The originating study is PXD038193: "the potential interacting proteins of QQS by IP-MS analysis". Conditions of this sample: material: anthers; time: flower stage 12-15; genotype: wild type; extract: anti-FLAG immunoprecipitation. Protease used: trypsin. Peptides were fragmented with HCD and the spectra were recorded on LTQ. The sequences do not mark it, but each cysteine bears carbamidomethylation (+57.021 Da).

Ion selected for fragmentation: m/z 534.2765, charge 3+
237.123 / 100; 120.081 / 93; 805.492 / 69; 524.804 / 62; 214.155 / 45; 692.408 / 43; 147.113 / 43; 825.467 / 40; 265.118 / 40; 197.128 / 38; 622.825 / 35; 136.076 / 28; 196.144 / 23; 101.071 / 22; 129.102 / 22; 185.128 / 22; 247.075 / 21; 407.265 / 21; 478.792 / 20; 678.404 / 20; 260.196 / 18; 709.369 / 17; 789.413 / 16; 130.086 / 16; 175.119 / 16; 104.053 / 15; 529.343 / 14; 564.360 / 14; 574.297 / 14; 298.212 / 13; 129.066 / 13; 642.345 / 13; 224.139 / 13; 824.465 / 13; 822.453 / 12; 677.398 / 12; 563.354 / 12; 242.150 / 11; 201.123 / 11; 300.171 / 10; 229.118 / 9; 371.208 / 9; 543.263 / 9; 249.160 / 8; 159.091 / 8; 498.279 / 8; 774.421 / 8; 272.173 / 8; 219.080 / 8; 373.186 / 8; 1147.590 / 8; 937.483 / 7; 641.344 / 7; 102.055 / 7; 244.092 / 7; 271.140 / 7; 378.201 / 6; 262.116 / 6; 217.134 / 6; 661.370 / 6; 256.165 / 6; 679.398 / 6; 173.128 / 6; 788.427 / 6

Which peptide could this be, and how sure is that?
1) IDQPPFEYLSHVR, probability 0.99

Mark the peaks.
120.081: immonium F
622.825: y10(2+)
136.076: immonium Y
101.071: immonium Q
175.119: y1
574.297: y9(2+)
201.123: a2
229.118: b2
498.279: y4
774.421: y6
1147.590: y9
102.055: immonium E
Probable second peptide in the scan: QIFNGVFLK [z=2] - y1 147.113, b2 242.150, y2 260.196, y3 407.265, y5 563.354, y6 677.398, y7 824.465